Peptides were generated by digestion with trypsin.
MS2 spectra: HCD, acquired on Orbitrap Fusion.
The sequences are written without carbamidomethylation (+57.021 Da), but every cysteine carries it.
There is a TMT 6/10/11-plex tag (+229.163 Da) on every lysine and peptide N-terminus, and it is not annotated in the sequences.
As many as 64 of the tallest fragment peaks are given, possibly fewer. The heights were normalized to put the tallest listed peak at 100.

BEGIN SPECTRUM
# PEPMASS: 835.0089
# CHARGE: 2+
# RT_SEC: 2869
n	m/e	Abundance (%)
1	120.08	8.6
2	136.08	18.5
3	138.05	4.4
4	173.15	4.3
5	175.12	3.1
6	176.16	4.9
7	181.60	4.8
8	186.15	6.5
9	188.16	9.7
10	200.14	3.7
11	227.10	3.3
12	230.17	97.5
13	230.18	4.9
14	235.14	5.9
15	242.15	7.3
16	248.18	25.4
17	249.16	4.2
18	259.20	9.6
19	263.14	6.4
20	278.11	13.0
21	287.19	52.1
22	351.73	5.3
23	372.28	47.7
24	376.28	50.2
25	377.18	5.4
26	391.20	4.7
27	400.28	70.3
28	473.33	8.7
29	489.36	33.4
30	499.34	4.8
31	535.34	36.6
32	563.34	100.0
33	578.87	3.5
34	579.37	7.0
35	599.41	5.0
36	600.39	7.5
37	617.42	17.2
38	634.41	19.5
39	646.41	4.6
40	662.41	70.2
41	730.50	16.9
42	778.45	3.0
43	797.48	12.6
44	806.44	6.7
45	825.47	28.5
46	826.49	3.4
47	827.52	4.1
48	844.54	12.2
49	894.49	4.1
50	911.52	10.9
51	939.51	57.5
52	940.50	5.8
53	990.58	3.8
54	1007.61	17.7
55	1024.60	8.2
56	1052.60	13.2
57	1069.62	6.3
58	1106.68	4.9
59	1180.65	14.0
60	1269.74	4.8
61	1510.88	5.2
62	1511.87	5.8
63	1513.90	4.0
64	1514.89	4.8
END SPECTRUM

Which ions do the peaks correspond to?
imm Y (136.08) | tag ion (230.17) | int. YV-28 (235.14) | int. LQ (242.15) | a1 (259.20) | int. YV (263.14) | int. YN (278.11) | b1 (287.19) | a2 (372.28) | y1 (376.28) | int. VYN (377.18) | int. YNL (391.20) | b2 (400.28) | y2 (489.36) | a3 (535.34) | b3 (563.34) | y3-18 (599.41) | y3-17 (600.39) | y3 (617.42) | a4 (634.41) | b4 (662.41) | y4 (730.50) | a5 (797.48) | b5 (825.47) | prec-17^2 (826.49) | y5-17 (827.52) | y5 (844.54) | a6 (911.52) | b6 (939.51) | y6-17 (990.58) | y6 (1007.61) | a7 (1024.60) | b7 (1052.60) | y7 (1106.68) | b8 (1180.65) | y8 (1269.74)

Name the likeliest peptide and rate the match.
GLYVYNLQLK
Confidence: very high, 99%
Next best: none close